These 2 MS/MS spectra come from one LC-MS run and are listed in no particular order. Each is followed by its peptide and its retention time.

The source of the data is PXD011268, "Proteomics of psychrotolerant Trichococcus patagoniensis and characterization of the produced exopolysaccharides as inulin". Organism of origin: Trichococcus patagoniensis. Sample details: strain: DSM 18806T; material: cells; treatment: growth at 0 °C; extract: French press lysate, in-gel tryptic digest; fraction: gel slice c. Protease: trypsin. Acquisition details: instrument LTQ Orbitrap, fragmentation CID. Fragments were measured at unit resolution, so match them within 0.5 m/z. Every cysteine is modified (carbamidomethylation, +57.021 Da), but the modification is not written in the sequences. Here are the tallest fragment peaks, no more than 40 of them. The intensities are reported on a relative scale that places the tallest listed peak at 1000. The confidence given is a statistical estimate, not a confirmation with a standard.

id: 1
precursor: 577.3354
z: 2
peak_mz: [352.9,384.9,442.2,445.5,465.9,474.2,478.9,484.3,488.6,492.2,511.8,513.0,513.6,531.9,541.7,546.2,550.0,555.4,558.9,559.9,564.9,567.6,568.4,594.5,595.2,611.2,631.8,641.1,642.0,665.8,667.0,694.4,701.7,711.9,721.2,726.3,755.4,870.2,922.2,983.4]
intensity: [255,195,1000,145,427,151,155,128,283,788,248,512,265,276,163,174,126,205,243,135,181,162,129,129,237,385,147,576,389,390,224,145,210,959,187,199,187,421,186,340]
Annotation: 442.2 y4+, 513.0 y5+, 755.4 y7+, 870.2 y8+, 983.4 y9+, 492.2 y9++, 541.7 y10++, 641.1 b6+, 711.9 b7+, 922.2 b9+
Peptide: AVLS(fo)LEAPIGR
Estimated confidence: 90%
Recorded at 34.1 min

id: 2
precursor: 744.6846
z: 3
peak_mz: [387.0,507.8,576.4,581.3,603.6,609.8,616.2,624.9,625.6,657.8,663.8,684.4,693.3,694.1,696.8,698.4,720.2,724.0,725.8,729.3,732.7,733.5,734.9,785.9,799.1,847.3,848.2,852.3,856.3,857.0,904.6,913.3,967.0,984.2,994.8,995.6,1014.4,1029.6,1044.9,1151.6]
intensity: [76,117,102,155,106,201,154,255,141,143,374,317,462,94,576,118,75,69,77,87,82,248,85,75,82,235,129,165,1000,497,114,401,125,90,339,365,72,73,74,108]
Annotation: 1014.4 y11+, 507.8 y11++, 1151.6 y12+, 576.4 y12++, 624.9 y13++, 693.3 y14++, 856.3 y17++, 913.3 y18++, 994.8 y19++, 663.8 y19+++, 1044.9 y20++, 696.8 y20+++, 725.8 y21+++, 847.3 b8+, 984.2 b9+, 609.8 b11++, 852.3 b17++, 1029.6 b21++, 799.1 y16-H2O++, 904.6 y18-H2O++, 657.8 b13-H2O++ or y19-H2O+++, 848.2 b8+ iso1
Peptide: GSVM(diox)NPNDHPHGGGEGKSPIGR
Estimated confidence: 90%
Recorded at 10.4 min